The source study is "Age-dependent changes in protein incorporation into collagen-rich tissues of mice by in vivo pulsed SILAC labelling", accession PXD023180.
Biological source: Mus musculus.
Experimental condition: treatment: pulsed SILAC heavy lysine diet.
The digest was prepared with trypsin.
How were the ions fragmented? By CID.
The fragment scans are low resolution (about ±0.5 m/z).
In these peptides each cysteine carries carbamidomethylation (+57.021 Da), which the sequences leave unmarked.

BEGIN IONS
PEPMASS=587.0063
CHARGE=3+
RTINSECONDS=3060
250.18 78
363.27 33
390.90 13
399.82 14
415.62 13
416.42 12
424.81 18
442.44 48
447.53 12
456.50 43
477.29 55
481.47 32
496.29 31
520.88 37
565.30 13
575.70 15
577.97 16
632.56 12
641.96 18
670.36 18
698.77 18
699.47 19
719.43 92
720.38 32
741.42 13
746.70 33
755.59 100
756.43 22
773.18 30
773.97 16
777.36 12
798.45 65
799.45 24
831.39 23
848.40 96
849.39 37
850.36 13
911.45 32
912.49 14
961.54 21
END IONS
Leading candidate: K(+6)TLFSSQIEELNLPK(+6) (confidence 99%)
PTMs: a heavy SILAC label on K1 and a heavy SILAC label on K15
Share of listed intensity explained: 78%
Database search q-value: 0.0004
Measured neutral mass: 1757.997 Da
Order not shown by the fragments: K1-F4, E10-L11, P14-K15
Explained peaks: 755.59 -> b13^2 | 848.40 -> y7 | 719.43 -> y6 | 250.18 -> y2 | 798.45 -> b7 | 477.29 -> y4 | 456.50 -> b8^2 | 520.88 -> b9^2 | 849.39 -> y7 iso1 | 363.27 -> y3 | 911.45 -> b8 | 481.47 -> y8^2 | 720.38 -> y6 iso1 | 496.29 -> b4 | 799.45 -> b7 iso1 | 831.39 -> y7-NH3 | 961.54 -> y8 | 424.81 -> y7^2 | 698.77 -> b12^2 | 670.36 -> b6 | 641.96 -> b11^2 | 912.49 -> b8 iso1 | 399.82 -> b7^2 | 390.90 -> b7-H2O^2 | 565.30 -> b5-H2O | 632.56 -> y11^2